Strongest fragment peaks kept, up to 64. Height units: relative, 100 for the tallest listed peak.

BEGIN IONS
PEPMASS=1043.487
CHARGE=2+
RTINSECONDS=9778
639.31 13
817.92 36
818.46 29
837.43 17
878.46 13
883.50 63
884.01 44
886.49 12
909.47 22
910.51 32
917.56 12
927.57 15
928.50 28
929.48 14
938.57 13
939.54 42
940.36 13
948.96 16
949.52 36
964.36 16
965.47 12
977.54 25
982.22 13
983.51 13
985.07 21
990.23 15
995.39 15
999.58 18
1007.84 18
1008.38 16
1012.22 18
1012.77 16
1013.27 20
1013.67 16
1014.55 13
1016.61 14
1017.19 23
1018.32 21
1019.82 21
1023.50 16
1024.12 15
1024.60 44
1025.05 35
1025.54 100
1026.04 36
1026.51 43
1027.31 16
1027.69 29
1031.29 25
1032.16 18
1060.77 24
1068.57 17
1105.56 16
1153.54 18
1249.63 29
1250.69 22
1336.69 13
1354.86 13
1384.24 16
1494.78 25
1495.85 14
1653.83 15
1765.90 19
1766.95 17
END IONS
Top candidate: [iTRAQ8plex]-YFDSFGDLSSASAIMGN (leaning)
Peak identities: y9 = 837.43, b5 = 964.36, b8 = 1249.63, b9 = 1336.69, b11 = 1494.78, b14 = 1765.90, y12-NH3 = 1105.56, b5 isotope = 965.47, b8 isotope = 1250.69, b11 isotope = 1495.85, b14 isotope = 1766.95

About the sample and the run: Species sampled: Rattus norvegicus. Experimental condition: strain: Sprague Dawley; material: primary neonatal cardiomyocytes; treatment: anti-Flag immunoprecipitation; medium: DMEM/F12 with 10% fetal bovine serum; mixed conditions: 3 Flag-MEF2A transfected and 3 non-transfected control IPs. The digesting enzyme was trypsin. Note that the data were acquired on Orbitrap Fusion with CID fragmentation. MS2 resolution: low (0.5 m/z tolerance).